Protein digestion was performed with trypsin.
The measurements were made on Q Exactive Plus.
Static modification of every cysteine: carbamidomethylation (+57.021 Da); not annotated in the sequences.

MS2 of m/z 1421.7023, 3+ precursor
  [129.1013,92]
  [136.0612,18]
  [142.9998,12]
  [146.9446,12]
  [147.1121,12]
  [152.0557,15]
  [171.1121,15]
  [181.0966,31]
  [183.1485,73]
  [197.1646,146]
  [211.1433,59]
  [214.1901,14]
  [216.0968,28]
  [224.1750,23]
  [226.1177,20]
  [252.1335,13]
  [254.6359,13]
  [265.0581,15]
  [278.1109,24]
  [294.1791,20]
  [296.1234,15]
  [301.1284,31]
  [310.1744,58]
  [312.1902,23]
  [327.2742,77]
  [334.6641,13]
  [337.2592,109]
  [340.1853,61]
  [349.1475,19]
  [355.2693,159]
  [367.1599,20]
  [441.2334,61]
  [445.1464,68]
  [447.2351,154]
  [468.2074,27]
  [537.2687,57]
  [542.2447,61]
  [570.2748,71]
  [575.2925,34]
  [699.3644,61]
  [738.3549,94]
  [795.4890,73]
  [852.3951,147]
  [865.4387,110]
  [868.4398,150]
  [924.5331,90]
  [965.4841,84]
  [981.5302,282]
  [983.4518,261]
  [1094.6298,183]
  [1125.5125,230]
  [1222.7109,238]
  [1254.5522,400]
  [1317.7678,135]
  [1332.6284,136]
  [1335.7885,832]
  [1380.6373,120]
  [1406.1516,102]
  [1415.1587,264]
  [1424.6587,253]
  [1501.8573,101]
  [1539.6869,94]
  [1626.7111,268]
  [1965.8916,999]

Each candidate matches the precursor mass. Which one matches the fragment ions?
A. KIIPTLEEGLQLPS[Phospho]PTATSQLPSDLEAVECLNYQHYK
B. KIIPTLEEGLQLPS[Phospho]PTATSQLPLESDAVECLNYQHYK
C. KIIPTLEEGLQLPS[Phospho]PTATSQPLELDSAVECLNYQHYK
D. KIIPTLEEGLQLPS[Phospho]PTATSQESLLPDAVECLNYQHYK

Answer: B
How many b and y ions match? 19 for A, 21 for B, 18 for C and 18 for D.

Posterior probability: 98%
Peak identities: 147.1121 is y1 +K, 310.1744 is y2 +Y, 447.2351 is y3 +H, 575.2925 is y4 +Q, 738.3549 is y5 +Y, 852.3951 is y6 +N, 965.4841 is y7 +L, 1125.5125 is y8 +C, 1254.5522 is y9 +E, 1424.6587 is y11 +AV, 1539.6869 is y12 +D, 1626.7111 is y13 +S, 1965.8916 is y16 +PLE, 983.4518 is y16++, 1332.6284 is y23++, 355.2693 is b3 +KII, 795.4890 is b7, 924.5331 is b8 +E, 1094.6298 is b10 +GL, 1222.7109 is b11 +Q, 1335.7885 is b12 +L, 129.1013 is y1-H2O, 224.1750 is b2-H2O, 337.2592 is b3-H2O, 1317.7678 is b12-H2O, 1501.8573 is b14-H3PO4, 214.1901 is a2, 327.2742 is a3, 171.1121 is int GL, 183.1485 is int IP-CO, 211.1433 is int IP, 216.0968 is int SQ, 265.0581 is int PS[Phospho], 278.1109 is int NY, 294.1791 is int IPT-H2O, 301.1284 is int HY, 312.1902 is int IPT, 340.1853 is int PLE, 441.2334 is int PTLE, 542.2447 is int PLESD, 570.2748 is int PTLEE